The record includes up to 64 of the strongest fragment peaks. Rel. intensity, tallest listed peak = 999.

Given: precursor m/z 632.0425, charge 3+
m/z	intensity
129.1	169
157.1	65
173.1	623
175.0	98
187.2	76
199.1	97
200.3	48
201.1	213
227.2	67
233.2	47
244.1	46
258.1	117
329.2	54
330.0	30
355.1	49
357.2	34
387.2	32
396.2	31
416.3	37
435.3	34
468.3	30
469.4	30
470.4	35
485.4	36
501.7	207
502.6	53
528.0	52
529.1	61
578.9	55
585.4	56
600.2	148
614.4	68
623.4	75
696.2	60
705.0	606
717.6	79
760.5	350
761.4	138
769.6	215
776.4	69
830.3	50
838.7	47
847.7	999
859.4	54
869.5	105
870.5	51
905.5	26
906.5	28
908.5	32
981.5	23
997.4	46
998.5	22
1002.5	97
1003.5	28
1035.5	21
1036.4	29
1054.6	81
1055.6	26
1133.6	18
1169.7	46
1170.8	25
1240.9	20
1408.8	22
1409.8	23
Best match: ISREPVFQPEKPIILK
P(correct): 0.40
Runners-up: LLQAQLEEQLQAKLLR (0.30)
Neutral mass: 1893.106 Da
Explained peaks (first sequence): y3 2+ 187.2 | y13 2+ 769.6 | y14 2+ 847.7 | b2 201.1 | b3 357.2 | b9 1054.6 | b9 2+ 528.0 | y1-H2O 129.1 | y13-H2O 2+ 760.5 | a2 173.1 | a3 329.2 | y12 2+ or b12 2+ 705.0 | b9 iso1 1055.6

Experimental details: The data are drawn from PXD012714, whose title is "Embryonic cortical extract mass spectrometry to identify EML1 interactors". organism=Mus musculus. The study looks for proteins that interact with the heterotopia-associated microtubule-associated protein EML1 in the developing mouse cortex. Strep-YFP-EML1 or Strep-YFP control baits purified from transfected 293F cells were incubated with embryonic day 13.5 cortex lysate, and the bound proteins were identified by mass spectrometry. Conditions of this sample: strain: Swiss; material: embryonic cerebral cortex lysate; time: embryonic day 13.5; extract: Strep-Tactin pull-down, on-bead tryptic digest. Digest: trypsin. Acquired on Orbitrap Fusion with HCD. Low-resolution MS/MS; allow 0.5 m/z on fragment masses.